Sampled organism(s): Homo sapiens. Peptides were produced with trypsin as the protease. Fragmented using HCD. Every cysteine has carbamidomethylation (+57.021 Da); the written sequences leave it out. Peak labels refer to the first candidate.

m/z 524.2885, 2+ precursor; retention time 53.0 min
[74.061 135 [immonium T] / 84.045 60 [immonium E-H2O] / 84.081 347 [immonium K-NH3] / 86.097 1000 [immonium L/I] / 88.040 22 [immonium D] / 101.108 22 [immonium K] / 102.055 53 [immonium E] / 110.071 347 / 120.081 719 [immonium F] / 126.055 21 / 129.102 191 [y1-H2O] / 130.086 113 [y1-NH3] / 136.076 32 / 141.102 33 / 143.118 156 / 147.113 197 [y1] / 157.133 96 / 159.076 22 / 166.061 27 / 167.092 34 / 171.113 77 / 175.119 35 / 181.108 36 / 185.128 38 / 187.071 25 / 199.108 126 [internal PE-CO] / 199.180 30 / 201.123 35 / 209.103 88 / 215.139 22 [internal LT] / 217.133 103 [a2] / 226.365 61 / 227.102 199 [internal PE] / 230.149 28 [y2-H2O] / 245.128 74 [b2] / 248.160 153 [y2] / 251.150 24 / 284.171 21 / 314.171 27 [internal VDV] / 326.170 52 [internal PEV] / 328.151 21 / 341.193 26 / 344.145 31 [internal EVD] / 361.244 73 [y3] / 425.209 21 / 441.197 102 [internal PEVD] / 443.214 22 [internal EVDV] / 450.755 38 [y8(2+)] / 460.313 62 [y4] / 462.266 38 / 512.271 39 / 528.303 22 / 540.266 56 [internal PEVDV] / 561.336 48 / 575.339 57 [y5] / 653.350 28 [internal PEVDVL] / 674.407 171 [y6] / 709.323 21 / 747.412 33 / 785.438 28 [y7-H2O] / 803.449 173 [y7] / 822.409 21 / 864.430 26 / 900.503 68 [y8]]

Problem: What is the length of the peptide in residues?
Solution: Length: 9 residues.

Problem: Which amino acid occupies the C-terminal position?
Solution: It is lysine (K).

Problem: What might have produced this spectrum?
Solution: FPEVDVLTK
Certainty: confident, 99%
Runners-up: none

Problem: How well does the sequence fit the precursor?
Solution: Taking 524.2897 as the calculated m/z, the error equals -2.3 ppm.

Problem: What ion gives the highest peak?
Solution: m/z 86.097, ion immonium L/I, the immonium ion of leucine or isoleucine.

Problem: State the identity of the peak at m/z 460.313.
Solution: The peak at m/z 460.313 comes from y4, that is, the last 4 residues (VLTK), charge 1+.

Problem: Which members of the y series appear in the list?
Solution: y1, y2, y3, y4, y5, y6, y7 and y8.